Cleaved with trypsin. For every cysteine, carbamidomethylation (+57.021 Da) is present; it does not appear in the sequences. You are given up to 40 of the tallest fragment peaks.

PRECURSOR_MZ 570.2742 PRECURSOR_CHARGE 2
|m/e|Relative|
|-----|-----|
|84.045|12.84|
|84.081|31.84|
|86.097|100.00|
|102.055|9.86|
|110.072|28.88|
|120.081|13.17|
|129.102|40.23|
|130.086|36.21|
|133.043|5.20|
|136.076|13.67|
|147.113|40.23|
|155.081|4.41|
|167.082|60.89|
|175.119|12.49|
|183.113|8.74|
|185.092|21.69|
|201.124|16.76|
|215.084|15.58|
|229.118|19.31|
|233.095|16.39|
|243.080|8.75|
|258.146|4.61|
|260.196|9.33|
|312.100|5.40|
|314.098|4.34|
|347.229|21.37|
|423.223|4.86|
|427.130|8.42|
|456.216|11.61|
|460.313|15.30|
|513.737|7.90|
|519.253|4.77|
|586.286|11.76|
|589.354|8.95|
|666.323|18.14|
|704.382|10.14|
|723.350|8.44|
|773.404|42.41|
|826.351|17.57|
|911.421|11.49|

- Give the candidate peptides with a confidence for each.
  IDTSHYFEK (prob. 99%)

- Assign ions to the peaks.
  86.097 imm(L/I)
129.102 y1-18
147.113 y1
130.086 y1-17
84.081 imm(K-17)
110.072 imm(H)
229.118 b2
201.124 a2
136.076 imm(Y)
120.081 imm(F)
84.045 imm(E-18)
586.286 y4
456.216 y7^2
911.421 y7
102.055 imm(E)
723.350 y5
423.223 y3
258.146 y2-18

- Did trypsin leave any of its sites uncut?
  Missed sites: 0.

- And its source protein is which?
  DUF1882 domain-containing protein (DB721_00815, A0A1A9H603, Helicobacter pylori), residues 11 to 19 (other genes whose proteins hold it: 25).